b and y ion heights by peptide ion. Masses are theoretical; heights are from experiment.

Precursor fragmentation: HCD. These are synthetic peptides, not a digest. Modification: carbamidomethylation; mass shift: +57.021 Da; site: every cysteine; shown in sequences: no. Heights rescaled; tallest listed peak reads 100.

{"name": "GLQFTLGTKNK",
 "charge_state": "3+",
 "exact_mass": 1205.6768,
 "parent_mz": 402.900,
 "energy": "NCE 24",
 "m_z": [147.11, 171.11, 245.65, 261.16, 274.16, 299.17, 330.71, 381.23, 389.25, 454.76, 490.30, 518.79, 547.32, 660.40, 761.45, 908.52],
 "RelativeIntensity": [9, 48, 1, 14, 12, 8, 19, 36, 8, 100, 8, 89, 73, 45, 44, 7],
 "annotation": ["y1", "b2", "y4²⁺", "y2", "y5²⁺", "b3", "y6²⁺", "y7²⁺", "y3", "y8²⁺", "y4", "y9²⁺", "y5", "y6", "y7", "y8"]}

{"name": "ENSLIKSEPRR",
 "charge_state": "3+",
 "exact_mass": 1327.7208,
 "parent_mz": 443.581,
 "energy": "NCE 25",
 "m_z": [175.12, 214.64, 244.09, 279.16, 322.68, 331.12, 343.20, 386.72, 428.27, 443.27, 499.81, 543.32, 557.29, 577.81, 600.35, 644.35, 772.42, 772.44, 901.46],
 "RelativeIntensity": [6, 100, 8, 1, 12, 4, 1, 38, 5, 61, 27, 83, 1, 2, 21, 2, 1, 1, 6],
 "annotation": ["y1", "y3²⁺", "b2", "y4²⁺", "y5²⁺", "b3", "b6²⁺", "y6²⁺", "y3", "y7²⁺", "y8²⁺", "y9²⁺", "b5", "b10²⁺", "y10²⁺", "y5", "b7", "y6", "b8"]}

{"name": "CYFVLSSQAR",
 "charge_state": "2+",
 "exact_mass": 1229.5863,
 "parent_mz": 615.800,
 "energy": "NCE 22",
 "m_z": [175.12, 246.16, 324.10, 374.21, 454.25, 461.25, 471.17, 548.28, 570.24, 661.36, 683.32, 760.43, 770.35, 907.50, 985.44, 1070.56],
 "RelativeIntensity": [5, 5, 66, 5, 2, 20, 72, 73, 40, 100, 17, 66, 5, 87, 1, 4],
 "annotation": ["y1", "y2", "b2", "y3", "y8²⁺", "y4", "b3", "y5", "b4", "y6", "b5", "y7", "b6", "y8", "b8", "y9"]}

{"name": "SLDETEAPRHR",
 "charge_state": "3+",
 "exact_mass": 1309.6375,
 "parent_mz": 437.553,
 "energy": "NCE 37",
 "m_z": [156.59, 175.12, 201.12, 283.17, 312.18, 316.15, 318.69, 383.21, 433.73, 468.28, 498.25, 555.77, 565.33, 612.31, 636.37, 765.41, 866.46],
 "RelativeIntensity": [1, 73, 21, 12, 18, 4, 42, 7, 36, 1, 52, 100, 8, 5, 4, 2, 2],
 "annotation": ["y2²⁺", "y1", "b2", "y4²⁺", "y2", "b3", "y5²⁺", "y6²⁺", "y7²⁺", "y3", "y8²⁺", "y9²⁺", "y4", "y10²⁺", "y5", "y6", "y7"]}

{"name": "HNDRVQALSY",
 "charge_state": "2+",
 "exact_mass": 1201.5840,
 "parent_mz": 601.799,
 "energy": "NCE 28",
 "m_z": [182.08, 252.11, 269.11, 311.66, 367.14, 375.69, 382.20, 411.20, 453.23, 467.75, 511.26, 523.24, 581.29, 622.31, 680.36, 750.36, 821.40, 836.46, 934.49, 951.49, 1021.52, 1065.53],
 "RelativeIntensity": [16, 10, 40, 1, 3, 20, 3, 73, 1, 100, 77, 2, 1, 3, 1, 6, 11, 2, 15, 6, 3, 16],
 "annotation": ["y1", "b2", "y2", "b5²⁺", "b3", "b6²⁺", "y3", "b7²⁺", "y4", "b8²⁺", "b9²⁺", "b4", "y5", "b5", "y6", "b6", "b7", "y7", "b8", "y8", "b9", "y9"]}

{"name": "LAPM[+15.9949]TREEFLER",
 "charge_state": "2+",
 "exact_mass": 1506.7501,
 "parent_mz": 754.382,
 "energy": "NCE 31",
 "m_z": [175.12, 185.13, 489.75, 540.28, 564.31, 662.32, 693.36, 822.40, 944.45, 1333.65],
 "RelativeIntensity": [100, 7, 11, 12, 48, 37, 27, 12, 12, 32],
 "annotation": ["y1", "b2", "y7²⁺", "y8²⁺", "y4", "y10²⁺", "y5", "y6", "b8", "b11"]}

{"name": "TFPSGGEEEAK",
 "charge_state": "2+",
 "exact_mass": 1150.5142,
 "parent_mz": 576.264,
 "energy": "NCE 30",
 "m_z": [147.11, 218.15, 249.12, 346.18, 347.19, 452.21, 476.24, 525.74, 605.28, 662.30, 719.32, 806.35, 903.41],
 "RelativeIntensity": [3, 5, 11, 1, 1, 100, 2, 2, 1, 2, 14, 22, 49],
 "annotation": ["y1", "y2", "b2", "b3", "y3", "y9²⁺", "y4", "y10²⁺", "y5", "y6", "y7", "y8", "y9"]}